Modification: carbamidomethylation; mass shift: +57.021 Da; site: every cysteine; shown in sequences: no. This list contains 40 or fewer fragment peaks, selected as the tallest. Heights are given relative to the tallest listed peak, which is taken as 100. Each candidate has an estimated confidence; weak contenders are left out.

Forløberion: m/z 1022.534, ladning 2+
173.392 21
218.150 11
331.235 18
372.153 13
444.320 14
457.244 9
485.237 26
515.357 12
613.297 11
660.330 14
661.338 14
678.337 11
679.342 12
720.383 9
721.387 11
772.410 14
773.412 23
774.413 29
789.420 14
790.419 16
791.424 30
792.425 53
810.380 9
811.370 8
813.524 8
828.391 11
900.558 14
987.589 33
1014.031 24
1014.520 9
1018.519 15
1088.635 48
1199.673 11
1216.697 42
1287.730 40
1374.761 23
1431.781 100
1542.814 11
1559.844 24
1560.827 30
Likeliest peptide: GAQDLQGSAQTSSANLAIIAK
Estimated probability: 99%
Modified residues: none
Chemical formula: C85H146N26O32
Explained intensity: 61%
Cleavages seen: 14 of 20
From protein: NMT1/THI5 like protein (FEAC_16880, A0A0D8FTJ8)
Location: 257-277
Fragment assignments:
* 218.150 = y(2)
* 331.235 = y(3)
* 444.320 = y(4)
* 515.357 = y(5)
* 813.524 = y(8)
* 900.558 = y(9)
* 987.589 = y(10)
* 1088.635 = y(11)
* 1216.697 = y(12)
* 1287.730 = y(13)
* 1374.761 = y(14)
* 1431.781 = y(15)
* 1559.844 = y(16)
* 372.153 = b(4)
* 485.237 = b(5)
* 613.297 = b(6)
* 828.391 = b(9)
* 1199.673 = y(12)-NH3
* 1542.814 = y(16)-NH3
* 810.380 = b(9)-H2O
* 457.244 = a(5)
* 1014.031 = prec-NH3++

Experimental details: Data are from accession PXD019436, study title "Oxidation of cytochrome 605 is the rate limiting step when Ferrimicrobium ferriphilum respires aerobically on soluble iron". The sample comes from Ferrimicrobium acidiphilum DSM 19497. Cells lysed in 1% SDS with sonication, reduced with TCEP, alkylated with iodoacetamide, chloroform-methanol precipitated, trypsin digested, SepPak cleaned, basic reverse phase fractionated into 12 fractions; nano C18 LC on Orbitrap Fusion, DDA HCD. Recorded for this sample: run type: fraction series; strain: DSM 19497; material: cells; fraction: basic reverse phase fraction 09. enzyme=trypsin. Recorded with HCD fragmentation (instrument: Orbitrap Fusion).